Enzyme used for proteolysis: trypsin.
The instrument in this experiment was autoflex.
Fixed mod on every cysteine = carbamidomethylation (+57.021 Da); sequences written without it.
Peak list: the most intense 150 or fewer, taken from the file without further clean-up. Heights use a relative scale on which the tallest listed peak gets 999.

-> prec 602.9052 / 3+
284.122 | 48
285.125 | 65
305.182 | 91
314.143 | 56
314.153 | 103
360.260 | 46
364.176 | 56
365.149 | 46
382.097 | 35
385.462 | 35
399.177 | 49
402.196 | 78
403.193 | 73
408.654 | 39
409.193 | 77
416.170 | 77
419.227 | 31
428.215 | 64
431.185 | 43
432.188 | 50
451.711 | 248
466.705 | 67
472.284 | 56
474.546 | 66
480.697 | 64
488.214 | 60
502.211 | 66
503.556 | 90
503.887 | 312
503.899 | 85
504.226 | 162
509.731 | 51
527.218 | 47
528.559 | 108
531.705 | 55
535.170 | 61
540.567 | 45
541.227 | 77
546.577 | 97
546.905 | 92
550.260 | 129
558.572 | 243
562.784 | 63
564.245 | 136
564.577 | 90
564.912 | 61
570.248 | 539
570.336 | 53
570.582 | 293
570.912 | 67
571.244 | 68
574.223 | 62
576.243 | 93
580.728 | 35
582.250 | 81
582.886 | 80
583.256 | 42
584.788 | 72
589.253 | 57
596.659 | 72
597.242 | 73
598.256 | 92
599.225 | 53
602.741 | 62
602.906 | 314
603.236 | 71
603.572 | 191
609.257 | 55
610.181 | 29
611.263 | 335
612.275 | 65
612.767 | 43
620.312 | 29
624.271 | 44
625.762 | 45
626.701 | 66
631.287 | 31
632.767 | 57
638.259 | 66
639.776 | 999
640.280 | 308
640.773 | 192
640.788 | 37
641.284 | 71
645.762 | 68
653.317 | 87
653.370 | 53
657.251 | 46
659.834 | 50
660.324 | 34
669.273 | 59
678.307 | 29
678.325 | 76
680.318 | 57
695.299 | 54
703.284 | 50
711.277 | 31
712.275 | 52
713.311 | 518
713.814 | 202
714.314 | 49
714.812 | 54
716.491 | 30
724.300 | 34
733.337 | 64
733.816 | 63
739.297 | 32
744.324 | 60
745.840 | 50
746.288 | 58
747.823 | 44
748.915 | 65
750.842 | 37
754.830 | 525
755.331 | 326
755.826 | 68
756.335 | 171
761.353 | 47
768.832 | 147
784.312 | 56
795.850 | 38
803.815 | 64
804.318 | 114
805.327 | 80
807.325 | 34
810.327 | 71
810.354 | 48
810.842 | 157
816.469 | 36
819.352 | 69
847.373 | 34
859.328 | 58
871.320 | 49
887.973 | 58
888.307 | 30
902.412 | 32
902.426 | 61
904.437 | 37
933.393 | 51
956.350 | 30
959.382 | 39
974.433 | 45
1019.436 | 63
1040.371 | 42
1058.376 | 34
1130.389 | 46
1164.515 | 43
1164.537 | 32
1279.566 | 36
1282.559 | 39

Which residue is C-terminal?
Lysine (K).

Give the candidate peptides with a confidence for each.
AET[+79.9663]FGGFDSHQMNASK
Assignment confidence: 99%

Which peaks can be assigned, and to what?
284.12	b3-H3PO4
305.18	y3
382.10	b3
402.20	y4-NH3
419.23	y4
431.19	b4-H3PO4
451.71	y8++
488.21	b5-H3PO4
550.26	y5
570.25	precursor-H3PO4+++
570.58	precursor-H3PO4+++ 13C
570.91	precursor-H3PO4+++ 13C2
571.24	precursor-H3PO4+++ 13C3
597.24	precursor-NH3+++
602.91	precursor+++
603.24	precursor+++ 13C
611.26	y11++
639.78	y12++
640.28	y12++ 13C
645.76	b12-H3PO4++
660.32	y6-H2O
678.33	y6
713.31	y13++
713.81	y13++ 13C
714.31	y13++ 13C2
714.81	y13++ 13C3
754.83	y14-H3PO4++
755.33	y14-H3PO4++ 13C
803.82	y14++
804.32	y14++ 13C
807.33	b8-H3PO4
819.35	y15-H3PO4++
859.33	y15-H2O++
902.43	y8
1164.52	y10